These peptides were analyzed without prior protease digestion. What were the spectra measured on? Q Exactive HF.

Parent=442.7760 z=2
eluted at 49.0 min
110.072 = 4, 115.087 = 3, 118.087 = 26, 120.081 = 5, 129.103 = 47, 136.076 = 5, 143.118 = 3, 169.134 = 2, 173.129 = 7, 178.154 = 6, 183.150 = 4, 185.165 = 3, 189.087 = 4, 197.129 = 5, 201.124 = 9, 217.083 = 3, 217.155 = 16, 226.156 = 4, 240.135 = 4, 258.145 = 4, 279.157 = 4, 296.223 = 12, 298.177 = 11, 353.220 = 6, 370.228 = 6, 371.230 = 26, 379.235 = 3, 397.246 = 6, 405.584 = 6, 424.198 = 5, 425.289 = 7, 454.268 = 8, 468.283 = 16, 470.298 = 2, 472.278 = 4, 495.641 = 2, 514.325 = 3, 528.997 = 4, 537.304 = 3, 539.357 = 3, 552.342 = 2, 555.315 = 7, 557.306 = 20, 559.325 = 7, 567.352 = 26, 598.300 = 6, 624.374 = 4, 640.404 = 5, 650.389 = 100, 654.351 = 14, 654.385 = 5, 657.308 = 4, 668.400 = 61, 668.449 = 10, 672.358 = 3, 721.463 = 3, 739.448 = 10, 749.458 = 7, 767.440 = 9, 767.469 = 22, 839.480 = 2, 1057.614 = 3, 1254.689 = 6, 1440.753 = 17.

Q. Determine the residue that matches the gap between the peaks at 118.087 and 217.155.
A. The match is valine (V): gap 99.068, residue mass 99.068.

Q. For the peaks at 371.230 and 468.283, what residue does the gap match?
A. Observed difference: 97.053. Matching residue: proline (P). Residue mass: 97.053.

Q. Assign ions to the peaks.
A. 118.09 (y(1)), 217.16 (y(2)), 514.33 (y(5)), 258.15 (b(2)), 371.23 (b(3)), 468.28 (b(4)), 567.35 (b(5)), 668.40 (b(6)), 767.47 (b(7)), 240.14 (b(2)-H2O), 353.22 (b(3)-H2O), 650.39 (b(6)-H2O), 749.46 (b(7)-H2O), 539.36 (a(5)), 640.40 (a(6)), 169.13 (int(PV-CO)), 173.13 (int(VT-CO)), 197.13 (int(PV)), 201.12 (int(VT)), 298.18 (int(PVT)), 397.25 (int(PVTV))

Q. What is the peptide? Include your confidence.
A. KEIPVTVV
Conf.: 99%
Alternatives: none

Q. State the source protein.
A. Sentrin-specific protease 1 (SENP1, Q9P0U3), residues 396 to 403.

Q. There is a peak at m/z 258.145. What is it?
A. The peak at m/z 258.145 is the ion b(2), which here means the first 2 residues (KE), charge 1+.

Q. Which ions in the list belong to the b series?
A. b2, b3, b4, b5, b6 and b7.

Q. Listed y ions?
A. y1, y2 and y5.